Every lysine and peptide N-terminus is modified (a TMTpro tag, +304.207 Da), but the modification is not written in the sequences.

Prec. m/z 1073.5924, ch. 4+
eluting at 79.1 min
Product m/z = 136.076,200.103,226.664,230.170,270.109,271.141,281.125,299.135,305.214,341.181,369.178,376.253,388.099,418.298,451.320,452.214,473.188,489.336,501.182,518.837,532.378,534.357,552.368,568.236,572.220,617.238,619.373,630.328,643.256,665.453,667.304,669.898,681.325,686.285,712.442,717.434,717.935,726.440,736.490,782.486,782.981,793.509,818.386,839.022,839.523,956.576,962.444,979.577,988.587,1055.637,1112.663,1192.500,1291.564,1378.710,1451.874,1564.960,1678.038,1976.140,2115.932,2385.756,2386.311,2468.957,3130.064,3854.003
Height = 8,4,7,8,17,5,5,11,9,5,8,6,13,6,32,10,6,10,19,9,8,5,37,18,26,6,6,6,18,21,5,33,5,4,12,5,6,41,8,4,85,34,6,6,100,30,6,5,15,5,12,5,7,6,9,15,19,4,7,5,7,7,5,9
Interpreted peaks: {"451.320": "y1", "552.368": "y2", "665.453": "y3", "736.490": "y4", "793.509": "y5", "956.576": "y6", "1055.637": "y7", "1112.663": "y8", "418.298": "b1", "489.336": "b2", "518.837": "b4²⁺", "619.373": "b6²⁺", "669.898": "b7²⁺", "1451.874": "b8", "726.440": "b8²⁺", "1564.960": "b9", "782.981": "b9²⁺", "1678.038": "b10", "839.523": "b10²⁺", "988.587": "b13²⁺", "534.357": "y2-H2O", "717.434": "b8-H2O²⁺", "979.577": "b13-H2O²⁺", "200.103": "internal-AQ", "270.109": "internal-PGD", "271.141": "internal-AQA", "281.125": "internal-PSN-H2O", "299.135": "internal-PSN", "369.178": "internal-PGDV", "568.236": "internal-PSNPGD", "136.076": "Y immonium", "305.214": "intact tag", "717.935": "b8-H2O²⁺+i"}
Proposed sequence: LAKDSNTILLPSNPGDVTSMVAQAM(ox)GVYGALTK 0.55 / LAKDSNTILLPSNPGDVTSM(ox)VAQAMGVYGALTK 0.45
The doubt is over which residue is modified.
Source protein: Stomatin-like protein 2, mitochondrial (STOML2, Q9UJZ1)
Species: Homo sapiens

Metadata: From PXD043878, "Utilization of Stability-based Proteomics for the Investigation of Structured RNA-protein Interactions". Sample organism: Homo sapiens. Recorded for this sample: strain: LNCaP; material: nuclear lysate. Proteins were proteolysed with trypsin. Recorded with HCD fragmentation (instrument: Orbitrap Exploris 480).